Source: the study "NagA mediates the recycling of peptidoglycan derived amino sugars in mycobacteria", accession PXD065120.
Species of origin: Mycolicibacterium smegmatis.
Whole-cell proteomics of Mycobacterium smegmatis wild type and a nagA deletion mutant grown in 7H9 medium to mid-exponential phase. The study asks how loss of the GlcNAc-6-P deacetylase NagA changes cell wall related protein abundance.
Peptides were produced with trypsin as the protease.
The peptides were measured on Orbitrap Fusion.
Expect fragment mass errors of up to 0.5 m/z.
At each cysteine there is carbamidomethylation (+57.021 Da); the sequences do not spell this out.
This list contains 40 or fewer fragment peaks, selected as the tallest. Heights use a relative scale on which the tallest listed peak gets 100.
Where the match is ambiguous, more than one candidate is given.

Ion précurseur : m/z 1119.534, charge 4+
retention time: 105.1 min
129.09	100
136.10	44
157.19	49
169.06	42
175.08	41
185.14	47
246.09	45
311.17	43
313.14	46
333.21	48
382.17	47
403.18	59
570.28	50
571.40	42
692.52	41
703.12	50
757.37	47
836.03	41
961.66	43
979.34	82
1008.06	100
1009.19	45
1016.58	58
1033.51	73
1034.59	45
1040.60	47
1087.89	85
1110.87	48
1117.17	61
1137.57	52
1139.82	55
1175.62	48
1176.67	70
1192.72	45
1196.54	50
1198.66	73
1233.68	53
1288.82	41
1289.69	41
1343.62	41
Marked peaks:
y3 +QKK 403.18
y9 1033.51
y10 +Y 1196.54
y11 +F 1343.62
y18^2 1008.06
y20^2 +AM[Oxidation] 1117.17
y21^2 +Y 1198.66
b2 +AL 185.14
b3 +Q 313.14
b5 +WA 570.28
b10 1175.62
b11 +L 1288.82
b19^2 1040.60
y1-18 129.09
Y immonium 136.10
y9 iso1 1034.59
b11 iso1 1289.69
Candidate sequences:
- ALQWALIEHILGANPAAYM[Oxidation]YAM[Oxidation]GPGMSEIFYNNGTDEQKK - 85%
Formula: C200H300N50O61S3; Calculated mass: 4474.1072 Da; Bonds covered: 12 of 39; Protein: Broad-specificity linear acyl-CoA dehydrogenase FadE5 (fadE5, Q3L887); Protein positions: 109-148; Order not fixed by the main ion series: A1-L2, W4-A5, L6-I10, G12-M19, A21-M22, G23-I29, N32-E37, Q38-K40